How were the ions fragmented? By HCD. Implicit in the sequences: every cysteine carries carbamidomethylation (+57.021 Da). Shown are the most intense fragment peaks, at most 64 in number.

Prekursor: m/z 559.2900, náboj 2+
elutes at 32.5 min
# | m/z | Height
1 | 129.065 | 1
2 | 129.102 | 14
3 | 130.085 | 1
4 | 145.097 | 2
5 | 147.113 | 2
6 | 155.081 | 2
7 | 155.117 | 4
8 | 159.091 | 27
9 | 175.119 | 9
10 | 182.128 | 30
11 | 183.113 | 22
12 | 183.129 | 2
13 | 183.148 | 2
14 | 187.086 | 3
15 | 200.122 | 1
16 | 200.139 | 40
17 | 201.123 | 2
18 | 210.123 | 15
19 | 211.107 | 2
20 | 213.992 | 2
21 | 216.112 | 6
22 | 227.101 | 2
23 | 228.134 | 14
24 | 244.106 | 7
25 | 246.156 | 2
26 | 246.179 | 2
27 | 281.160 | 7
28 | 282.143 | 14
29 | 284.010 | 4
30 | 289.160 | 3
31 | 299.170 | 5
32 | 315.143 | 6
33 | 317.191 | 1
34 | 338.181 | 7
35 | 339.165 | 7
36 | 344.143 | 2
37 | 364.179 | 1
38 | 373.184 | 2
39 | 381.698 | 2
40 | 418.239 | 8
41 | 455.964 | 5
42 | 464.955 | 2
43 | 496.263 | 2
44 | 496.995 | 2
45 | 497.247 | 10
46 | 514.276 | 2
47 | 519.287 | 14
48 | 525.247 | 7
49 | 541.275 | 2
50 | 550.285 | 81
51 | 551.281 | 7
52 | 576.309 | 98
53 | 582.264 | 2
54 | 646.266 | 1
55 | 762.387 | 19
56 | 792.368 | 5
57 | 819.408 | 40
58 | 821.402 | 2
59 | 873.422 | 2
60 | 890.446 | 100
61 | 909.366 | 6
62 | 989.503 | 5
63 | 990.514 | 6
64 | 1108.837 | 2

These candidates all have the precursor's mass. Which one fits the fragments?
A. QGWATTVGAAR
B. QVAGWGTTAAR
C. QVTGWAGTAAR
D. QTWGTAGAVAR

B, which is QVAGWGTTAAR.

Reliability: 0.99
Labelled peaks: 129.065 is AG internal; 159.091 is immonium W; 175.119 is y1; 200.139 is a2; 210.123 is b2-H2O; 211.107 is b2-NH3; 216.112 is GW-CO internal; 228.134 is b2; 244.106 is GW internal; 246.156 is y2; 281.160 is b3-H2O; 282.143 is b3-NH3; 299.170 is b3; 315.143 is AGW internal; 317.191 is y3; 338.181 is b4-H2O; 339.165 is b4-NH3; 373.184 is y7-NH3++; 381.698 is y7++; 418.239 is y4; 519.287 is y5; 525.247 is b5-NH3; 550.285 is p-H2O++; 576.309 is y6; 582.264 is b6-NH3; 762.387 is y7; 819.408 is y8; 873.422 is y9-NH3; 890.446 is y9; 989.503 is y10; 990.514 is y10 M+1